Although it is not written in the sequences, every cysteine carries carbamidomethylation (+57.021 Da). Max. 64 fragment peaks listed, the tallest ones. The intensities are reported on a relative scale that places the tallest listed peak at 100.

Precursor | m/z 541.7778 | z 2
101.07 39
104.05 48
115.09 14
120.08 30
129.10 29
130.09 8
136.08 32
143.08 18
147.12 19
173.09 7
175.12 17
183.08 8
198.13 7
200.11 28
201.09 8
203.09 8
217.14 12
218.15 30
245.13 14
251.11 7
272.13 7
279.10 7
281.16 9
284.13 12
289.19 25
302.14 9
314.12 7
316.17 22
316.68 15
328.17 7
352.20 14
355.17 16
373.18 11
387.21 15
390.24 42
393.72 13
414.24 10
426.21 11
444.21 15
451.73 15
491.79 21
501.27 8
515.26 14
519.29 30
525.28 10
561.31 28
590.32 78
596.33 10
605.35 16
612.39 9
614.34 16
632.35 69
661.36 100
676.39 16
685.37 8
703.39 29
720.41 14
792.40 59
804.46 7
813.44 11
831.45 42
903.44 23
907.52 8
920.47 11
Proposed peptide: YDQAGLM(+15.99)LR
Est. probability: 0.90
Mods: oxidation on M7 | Chemical formula: C46H75N13O15S | Cleavages seen: 4 of 8 | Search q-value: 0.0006 | Order not fixed by the main ion series: Y1-D2, G5-L8
Ions assigned: immonium M = 104.05, immonium Y = 136.08, y1 = 175.12, y5 = 605.35, y6 = 676.39, y8-NH3++ = 451.73, a2 = 251.11, b2 = 279.10

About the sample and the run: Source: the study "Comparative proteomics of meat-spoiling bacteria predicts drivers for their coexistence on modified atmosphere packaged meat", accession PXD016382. Conditions of this sample: material: bacterial cells; medium: meat simulation medium; time: exponential growth phase. Cleavage enzyme: trypsin. MS/MS on Q Exactive HF-X, fragmentation by HCD.